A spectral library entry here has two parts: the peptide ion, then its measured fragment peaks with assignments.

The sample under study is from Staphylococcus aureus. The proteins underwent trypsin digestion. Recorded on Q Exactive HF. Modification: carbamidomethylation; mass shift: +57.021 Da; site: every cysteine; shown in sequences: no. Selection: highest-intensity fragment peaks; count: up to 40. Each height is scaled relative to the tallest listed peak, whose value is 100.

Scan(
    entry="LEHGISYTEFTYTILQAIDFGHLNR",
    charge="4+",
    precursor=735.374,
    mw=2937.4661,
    peak_list=[(215.140,26,"a_2"),(229.119,19,"int. ID"),(231.098,20,"int. TE"),(233.165,32),(237.124,31,"int. YT-CO"),(242.114,17),(242.150,30,"int. LQ"),(247.109,22,"int. YT-H2O"),(249.124,16,"int. FT"),(261.160,24),(265.119,20,"int. YT"),(270.182,28),(289.162,14,"y_2"),(303.548,23),(313.188,21,"int. LQA"),(348.155,18),(360.192,15),(380.193,17,"b_3"),(402.246,23,"y_3"),(437.214,17,"b_4"),(539.306,14,"y_4"),(550.298,28,"b_5"),(576.801,16,"y_10-H2O(2+)"),(577.303,19,"y_10-H2O(2+) M+1"),(596.327,33,"y_5"),(637.327,15,"b_6"),(743.395,83,"y_6"),(800.396,20,"b_7"),(858.422,79,"y_7"),(883.429,22,"b_8-H2O"),(901.439,16,"b_8"),(971.507,55,"y_8"),(1012.474,22,"b_9-H2O"),(1030.486,40,"b_9"),(1042.545,100,"y_9"),(1153.579,23,"y_10-NH3"),(1170.600,45,"y_10"),(1177.552,15,"b_10"),(1260.592,18,"b_11-H2O"),(1283.688,37,"y_11")]
)
Posterior probability: 0.99

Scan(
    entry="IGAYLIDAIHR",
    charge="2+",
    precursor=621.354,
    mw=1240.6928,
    peak_list=[(86.097,39,"immonium L/I"),(102.055,8),(110.072,57,"immonium H"),(129.102,24),(130.086,21),(136.076,26,"immonium Y"),(136.087,23),(147.113,26),(159.092,7),(164.082,6),(166.061,24),(171.113,19,"b_2"),(175.119,14,"y_1"),(181.108,40),(192.077,44),(201.124,7),(209.103,100),(229.118,16),(242.150,11,"b_3"),(259.092,8),(260.197,17),(292.129,10,"int. GAY"),(302.113,19),(328.187,5),(358.161,8),(371.228,8),(377.218,6),(389.240,5),(395.182,10),(415.197,10),(496.299,17,"y_4"),(510.209,8),(518.281,7),(611.326,15,"y_5"),(623.292,5),(624.296,6),(724.411,16,"y_6"),(837.493,14,"y_7"),(846.464,7),(1032.544,9)]
)
Posterior probability: 0.99